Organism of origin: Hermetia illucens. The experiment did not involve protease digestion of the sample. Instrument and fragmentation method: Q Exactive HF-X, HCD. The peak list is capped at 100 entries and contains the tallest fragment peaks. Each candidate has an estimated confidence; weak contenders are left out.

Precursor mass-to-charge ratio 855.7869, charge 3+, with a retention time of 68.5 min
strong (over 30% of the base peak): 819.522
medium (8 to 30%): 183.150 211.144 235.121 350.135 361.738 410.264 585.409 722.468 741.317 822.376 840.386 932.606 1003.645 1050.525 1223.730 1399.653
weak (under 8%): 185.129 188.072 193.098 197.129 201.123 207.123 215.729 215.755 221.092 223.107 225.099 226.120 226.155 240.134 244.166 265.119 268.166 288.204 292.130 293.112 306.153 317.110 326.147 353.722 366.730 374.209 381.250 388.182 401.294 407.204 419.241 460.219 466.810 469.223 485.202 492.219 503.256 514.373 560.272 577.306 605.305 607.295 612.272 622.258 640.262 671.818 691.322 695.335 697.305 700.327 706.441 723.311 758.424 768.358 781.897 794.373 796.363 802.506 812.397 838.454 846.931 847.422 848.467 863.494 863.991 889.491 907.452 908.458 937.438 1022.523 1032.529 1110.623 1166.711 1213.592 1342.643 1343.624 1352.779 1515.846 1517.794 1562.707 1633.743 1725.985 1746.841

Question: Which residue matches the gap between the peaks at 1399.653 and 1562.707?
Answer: The difference is 163.054, which corresponds to tyrosine (Y), residue mass 163.063.

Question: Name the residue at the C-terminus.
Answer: Leucine or isoleucine (L/I).

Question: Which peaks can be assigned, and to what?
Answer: 288.20 [y2] | 401.29 [y3] | 514.37 [y4] | 585.41 [y5] | 722.47 [y6] | 361.74 [y6^2] | 819.52 [y7] | 410.26 [y7^2] | 932.61 [y8] | 466.81 [y8^2] | 1003.65 [y9] | 1166.71 [y10] | 1223.73 [y11] | 1352.78 [y12] | 1515.85 [y13] | 758.42 [y13^2] | 1725.99 [y15] | 863.49 [y15^2] | 317.11 [b4] | 640.26 [b7] | 741.32 [b8] | 840.39 [b9] | 937.44 [b10] | 469.22 [b10^2] | 1050.53 [b11] | 1213.59 [b12] | 607.30 [b12^2] | 1342.64 [b13] | 671.82 [b13^2] | 1399.65 [b14] | 700.33 [b14^2] | 1562.71 [b15] | 1633.74 [b16] | 1746.84 [b17] | 802.51 [y7-17] | 485.20 [b6-18] | 622.26 [b7-18] | 723.31 [b8-18] | 822.38 [b9-18] | 460.22 [b10-18^2] | 691.32 [b14-18^2] | 612.27 [a7] | 812.40 [a9] | 1022.52 [a11] | 183.15 [internal PI-28] | 185.13 [internal AL] | 193.10 [internal GY-28] | 197.13 [internal VP] | 201.12 [internal TV] | 207.12 [internal PH-28] | 211.14 [internal PI] | 221.09 [internal GY] | 225.10 [internal SH] | 235.12 [internal PH] | 265.12 [internal YE-28] | 292.13 [internal GYA] | 293.11 [internal YE] | 326.15 [internal SHT] | 350.14 [internal YEG] | 374.21 [internal PIY] | 419.24 [internal ALPH] | 560.27 [internal PIYEG] | 863.99 [y15^2 13C]

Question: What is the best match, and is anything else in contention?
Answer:
1. SGDGVSHTVPIYEGYALPHAILRL, 0.99